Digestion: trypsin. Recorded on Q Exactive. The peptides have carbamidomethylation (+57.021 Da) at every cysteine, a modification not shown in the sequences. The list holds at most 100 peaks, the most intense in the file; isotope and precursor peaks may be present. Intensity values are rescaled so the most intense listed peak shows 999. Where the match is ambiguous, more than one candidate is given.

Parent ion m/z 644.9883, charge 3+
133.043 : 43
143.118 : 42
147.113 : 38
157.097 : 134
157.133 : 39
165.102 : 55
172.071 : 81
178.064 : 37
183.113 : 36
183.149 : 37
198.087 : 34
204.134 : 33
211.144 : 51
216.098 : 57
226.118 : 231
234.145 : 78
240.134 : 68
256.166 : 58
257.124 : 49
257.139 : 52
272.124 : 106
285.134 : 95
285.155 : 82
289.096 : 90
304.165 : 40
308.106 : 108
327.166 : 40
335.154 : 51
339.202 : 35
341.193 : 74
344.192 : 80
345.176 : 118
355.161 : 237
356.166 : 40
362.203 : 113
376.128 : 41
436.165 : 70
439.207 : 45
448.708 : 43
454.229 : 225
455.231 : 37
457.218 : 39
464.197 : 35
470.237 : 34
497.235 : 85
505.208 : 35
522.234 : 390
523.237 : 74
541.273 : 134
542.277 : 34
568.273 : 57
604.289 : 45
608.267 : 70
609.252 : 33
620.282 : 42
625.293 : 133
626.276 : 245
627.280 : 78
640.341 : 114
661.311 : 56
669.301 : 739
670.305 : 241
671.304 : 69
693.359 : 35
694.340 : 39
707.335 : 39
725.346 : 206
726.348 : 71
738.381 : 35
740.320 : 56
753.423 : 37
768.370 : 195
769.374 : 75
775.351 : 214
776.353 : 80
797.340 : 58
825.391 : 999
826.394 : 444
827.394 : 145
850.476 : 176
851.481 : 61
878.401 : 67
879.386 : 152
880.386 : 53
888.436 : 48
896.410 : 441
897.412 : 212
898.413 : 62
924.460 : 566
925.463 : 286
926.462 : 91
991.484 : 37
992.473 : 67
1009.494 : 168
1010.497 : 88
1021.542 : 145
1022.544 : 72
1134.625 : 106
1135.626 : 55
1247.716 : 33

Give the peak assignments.
m/z 147.113: y1
m/z 234.145: y2
m/z 362.203: y3
m/z 522.234: y4
m/z 669.301: y5
m/z 335.154: y5 2+
m/z 768.370: y6
m/z 825.391: y7
m/z 924.460: y8
m/z 157.097: b2
m/z 272.124: b3
m/z 497.235: b5
m/z 626.276: b6
m/z 725.346: b7
m/z 896.410: b9
m/z 1009.494: b10
m/z 344.192: y3-H2O
m/z 345.176: y3-NH3
m/z 505.208: y4-NH3
m/z 608.267: b6-H2O
m/z 609.252: b6-NH3
m/z 707.335: b7-H2O
m/z 878.401: b9-H2O
m/z 879.386: b9-NH3
m/z 991.484: b10-H2O
m/z 992.473: b10-NH3
m/z 172.071: int NG
m/z 198.087: int QS-H2O
m/z 216.098: int QS
m/z 226.118: int PQ
m/z 256.166: int VGV
m/z 285.155: int NGI
m/z 289.096: int CQ
m/z 304.165: int GVF
m/z 308.106: int FC
m/z 355.161: int PQE
m/z 376.128: int CQS
m/z 436.165: int FCQ
m/z 454.229: int PQEV
m/z 464.197: int GVFC
m/z 568.273: int PQEVN
m/z 625.293: int PQEVNG
m/z 133.043: Imm-C(cam)
m/z 356.166: int PQE M+1
m/z 455.231: int PQEV M+1
m/z 523.237: y4 M+1
m/z 627.280: b6 M+1
m/z 670.305: y5 M+1
m/z 671.304: y5 M+2
m/z 726.348: b7 M+1
m/z 769.374: y6 M+1
m/z 826.394: y7 M+1
m/z 827.394: y7 M+2
m/z 880.386: b9-NH3 M+1
m/z 897.412: b9 M+1
m/z 898.413: b9 M+2
m/z 925.463: y8 M+1
m/z 926.462: y8 M+2
m/z 1010.497: b10 M+1

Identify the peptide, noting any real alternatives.
* VGDPQEVNGIVGVFCQSK [confident, 99%]
Another precursor seems to contribute: HFATFGNLSTNAAILGNPLVAEHGK, 4+, precursor 645.59. Ions: y2 204.134, b2 285.134, y3 341.193, b4 457.218, y4 470.237, y5 541.273, b5 604.289, y6 640.341, b6 661.311, y7 753.423, b7 775.351, y8 850.476, b8 888.436, y10 1021.542, y11 1134.625, y12 1247.716